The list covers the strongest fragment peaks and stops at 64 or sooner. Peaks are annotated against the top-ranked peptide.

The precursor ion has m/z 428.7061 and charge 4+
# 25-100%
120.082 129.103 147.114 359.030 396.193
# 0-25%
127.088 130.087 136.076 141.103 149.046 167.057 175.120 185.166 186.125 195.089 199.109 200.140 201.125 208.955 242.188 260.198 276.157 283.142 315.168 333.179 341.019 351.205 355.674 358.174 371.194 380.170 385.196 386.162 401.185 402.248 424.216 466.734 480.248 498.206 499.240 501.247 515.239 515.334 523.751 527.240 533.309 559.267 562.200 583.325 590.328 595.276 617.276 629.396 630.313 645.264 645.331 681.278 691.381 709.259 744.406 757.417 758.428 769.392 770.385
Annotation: 120.082 F immonium, 136.076 Y immonium, 242.188 b2+, 276.157 y2+, 315.168 y3-H2O+, 333.179 y3+, 385.196 b7++, 466.734 b8++, 480.248 y4+, 515.239 b9-NH3++, 523.751 b9++, 559.267 b10++, 595.276 y5+, 769.392 b7+
First choice: KLESSSHYNADFGKE (prob. 99%)
Modified residues: none
Backbone bonds with an ion: 8 of 14
Observed mass: 1710.795 Da
Order taken from the database: K1-L2, E3-H7, K14-E15

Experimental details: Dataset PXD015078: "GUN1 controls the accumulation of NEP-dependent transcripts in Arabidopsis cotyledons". Organism of origin: Arabidopsis thaliana. The sample was digested using trypsin. The instrument used was Q Exactive.